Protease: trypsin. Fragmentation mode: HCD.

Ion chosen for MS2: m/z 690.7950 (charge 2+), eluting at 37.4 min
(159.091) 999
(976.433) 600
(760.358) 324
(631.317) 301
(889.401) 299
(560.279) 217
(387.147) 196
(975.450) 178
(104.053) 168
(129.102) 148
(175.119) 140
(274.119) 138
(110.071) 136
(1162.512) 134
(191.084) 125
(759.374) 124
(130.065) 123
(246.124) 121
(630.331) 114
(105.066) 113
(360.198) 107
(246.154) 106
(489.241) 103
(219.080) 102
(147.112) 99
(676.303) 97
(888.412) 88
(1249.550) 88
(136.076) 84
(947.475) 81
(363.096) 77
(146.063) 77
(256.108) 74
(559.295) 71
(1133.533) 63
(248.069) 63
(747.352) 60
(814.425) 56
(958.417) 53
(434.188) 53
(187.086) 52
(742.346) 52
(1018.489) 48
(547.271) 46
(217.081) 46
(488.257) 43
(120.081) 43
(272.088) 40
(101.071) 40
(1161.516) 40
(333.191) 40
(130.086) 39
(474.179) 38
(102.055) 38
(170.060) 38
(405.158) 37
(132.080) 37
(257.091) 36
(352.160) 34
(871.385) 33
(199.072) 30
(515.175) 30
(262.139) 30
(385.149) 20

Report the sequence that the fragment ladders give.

With m/z 690.7950 and charge 2+, the precursor has a neutral mass of 1379.575 Da.

From the C-terminus, the y series, with water plus one proton (19.018) as its origin:
y1 175.119: +156.101 = R
y2 246.154: +71.035 = A
y3 360.198: +114.044 = N
y4 489.241: +129.043 = maybe E
y5 560.279: +71.038 = A
y6 631.317: +71.038 = A
y7 760.358: +129.041 = E
y8 889.401: +129.043 = E
y9 976.433: +87.032 = S
y10 1162.512: +186.079 = W
y11 1249.550: +87.038 = S
Gap between the last y ion and the whole peptide (MH+): 131.03 = M

The b series goes from the N-terminus, and its starting value is a proton (1.007):
b2 219.080: +218.073 = a gap (could be A + M(+15.99), or M + S, in either order)
b3 405.158: +186.078 = W

So far the sequence reads MSWSEEAA(129.043 Da)NAR, with masses in place of the unread parts.

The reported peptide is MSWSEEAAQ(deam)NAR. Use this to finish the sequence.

Q(deam) accounts for the 129.043 gap (calc. 129.043).
Whole peptide: calculated 1379.578 Da, measured 1379.575.

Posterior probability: 95%
Peak assignments:
m/z 102.055: immonium E
m/z 104.053: immonium M
m/z 159.091: immonium W
m/z 175.119: y1+
m/z 191.084: a2+
m/z 199.072: int(SE-H2O)
m/z 217.081: int(SE)
m/z 219.080: b2+
m/z 246.124: int(SW-CO)
m/z 246.154: y2+
m/z 256.108: int(SW-H2O)
m/z 274.119: int(SW)
m/z 360.198: y3+
m/z 387.147: b3-H2O+
m/z 405.158: b3+
m/z 474.179: b4-H2O+
m/z 489.241: y4+
m/z 560.279: y5+
m/z 631.317: y6+
m/z 742.346: y7-H2O+
m/z 760.358: y7+
m/z 871.385: y8-H2O+
m/z 889.401: y8+
m/z 958.417: y9-H2O+
m/z 976.433: y9+
m/z 1162.512: y10+
m/z 1249.550: y11+